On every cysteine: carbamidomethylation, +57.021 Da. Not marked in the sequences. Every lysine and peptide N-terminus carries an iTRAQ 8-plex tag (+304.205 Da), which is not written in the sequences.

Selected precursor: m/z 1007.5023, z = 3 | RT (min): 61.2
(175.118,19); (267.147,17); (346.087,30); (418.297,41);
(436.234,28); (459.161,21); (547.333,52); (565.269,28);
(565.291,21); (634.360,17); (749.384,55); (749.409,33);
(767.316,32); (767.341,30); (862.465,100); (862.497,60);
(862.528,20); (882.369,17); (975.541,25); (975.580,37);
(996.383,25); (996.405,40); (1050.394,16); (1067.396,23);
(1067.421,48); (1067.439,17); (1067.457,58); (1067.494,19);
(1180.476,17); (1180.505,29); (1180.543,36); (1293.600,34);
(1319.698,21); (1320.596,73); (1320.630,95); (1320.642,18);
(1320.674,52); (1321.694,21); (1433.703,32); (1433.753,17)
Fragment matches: 175.118 (y1), 436.234 (y3), 565.269 (y4), 767.341 (y6), 882.369 (y7), 996.405 (y8), 1067.439 (y9), 1180.505 (y10), 1293.600 (y11), 418.297 (b1), 547.333 (b2), 634.360 (b3), 749.409 (b4), 862.497 (b5), 975.580 (b6), 1320.642 (b9), 1433.753 (b10), 1050.394 (y9-NH3), 346.087 (int(DDD))
Proposed peptide: LESDLIDDDLFFLLANDSDEFNR, probability 99%
Mass error: +8.1 ppm; Order not shown by the fragments: S18-D19, F21-N22

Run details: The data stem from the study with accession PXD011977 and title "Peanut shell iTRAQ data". Species: Arachis hypogaea. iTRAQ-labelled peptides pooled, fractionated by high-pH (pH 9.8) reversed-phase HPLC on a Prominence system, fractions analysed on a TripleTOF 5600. Recorded for this sample: run type: fraction series; material: shell; extract: high-pH reversed-phase peptide fraction; itraq channels: mixed treatment conditions. The proteins underwent trypsin digestion. The data come from TripleTOF 5600.